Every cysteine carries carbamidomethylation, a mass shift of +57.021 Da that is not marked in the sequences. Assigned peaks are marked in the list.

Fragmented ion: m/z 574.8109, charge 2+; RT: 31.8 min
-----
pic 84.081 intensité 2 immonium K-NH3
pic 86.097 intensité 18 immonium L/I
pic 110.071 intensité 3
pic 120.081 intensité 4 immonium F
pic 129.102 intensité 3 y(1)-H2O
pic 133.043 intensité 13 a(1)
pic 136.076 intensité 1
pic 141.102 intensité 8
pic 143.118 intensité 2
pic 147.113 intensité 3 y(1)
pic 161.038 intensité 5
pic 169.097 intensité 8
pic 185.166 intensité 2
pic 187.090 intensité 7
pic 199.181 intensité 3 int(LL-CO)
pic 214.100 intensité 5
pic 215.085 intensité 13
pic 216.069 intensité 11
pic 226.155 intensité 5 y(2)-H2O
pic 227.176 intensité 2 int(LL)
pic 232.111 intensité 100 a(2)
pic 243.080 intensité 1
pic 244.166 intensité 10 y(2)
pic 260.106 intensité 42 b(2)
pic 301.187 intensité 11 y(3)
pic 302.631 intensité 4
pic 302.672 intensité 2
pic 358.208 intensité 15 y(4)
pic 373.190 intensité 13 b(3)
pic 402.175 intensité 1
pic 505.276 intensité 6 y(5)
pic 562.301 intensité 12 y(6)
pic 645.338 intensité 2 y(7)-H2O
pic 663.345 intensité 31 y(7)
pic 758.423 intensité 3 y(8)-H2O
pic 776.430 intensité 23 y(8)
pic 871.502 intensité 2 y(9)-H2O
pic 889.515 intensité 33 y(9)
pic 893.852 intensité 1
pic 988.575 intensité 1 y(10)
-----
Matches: {"CVLLTGFGGPK": 0.99}
Formula: C52H85N13O14S
Cleavages seen: 10 of 10
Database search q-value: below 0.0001
Protein: Synaptic vesicle membrane protein VAT 1 (EmuJ_000935200, A0A068YH49)
Residues: 41-51
Neutral mass: 1147.607 Da
Residues the ladder does not order: none

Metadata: Sample organism: Echinococcus multilocularis. The sample: material: metacestode vesicle tissue; method: nanoLC C18, Q Exactive, data-dependent label-free. Protein cleavage by trypsin. Fragmented using HCD.